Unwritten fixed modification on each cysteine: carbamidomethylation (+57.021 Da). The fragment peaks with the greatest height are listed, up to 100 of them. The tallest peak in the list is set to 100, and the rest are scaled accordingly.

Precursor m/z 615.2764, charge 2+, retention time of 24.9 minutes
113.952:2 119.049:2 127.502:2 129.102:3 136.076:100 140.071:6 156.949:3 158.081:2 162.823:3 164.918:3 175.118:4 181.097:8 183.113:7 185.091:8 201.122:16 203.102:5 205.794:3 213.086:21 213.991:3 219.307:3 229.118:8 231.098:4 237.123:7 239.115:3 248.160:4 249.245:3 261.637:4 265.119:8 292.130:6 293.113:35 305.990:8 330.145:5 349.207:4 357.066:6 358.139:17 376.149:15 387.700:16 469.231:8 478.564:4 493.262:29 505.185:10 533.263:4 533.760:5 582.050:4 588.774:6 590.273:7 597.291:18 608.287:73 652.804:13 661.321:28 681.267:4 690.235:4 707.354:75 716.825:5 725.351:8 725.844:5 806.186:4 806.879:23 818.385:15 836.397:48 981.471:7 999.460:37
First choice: ETYEVDSGTTK [very likely, 90%]
Modifications: none
Monoisotopic mass: 1228.5459 Da
Precursor mass error: -6.2 ppm
Cleavages seen: 7 of 10
Taxon: Homo sapiens
Explained peaks: 248.160: y2 | 349.207: y3 | 493.262: y5 | 608.287: y6 | 707.354: y7 | 836.397: y8 | 999.460: y9 | 231.098: b2 | 129.102: y1-H2O | 590.273: y6-H2O | 818.385: y8-H2O | 213.086: b2-H2O | 376.149: b3-H2O | 203.102: a2 | 201.122: int(EV-CO) | 229.118: int(EV) | 237.123: int(TY-CO) | 265.119: int(TY) | 293.113: int(YE) | 136.076: imm(Y)

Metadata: The material is from Homo sapiens. The fragments were produced by HCD.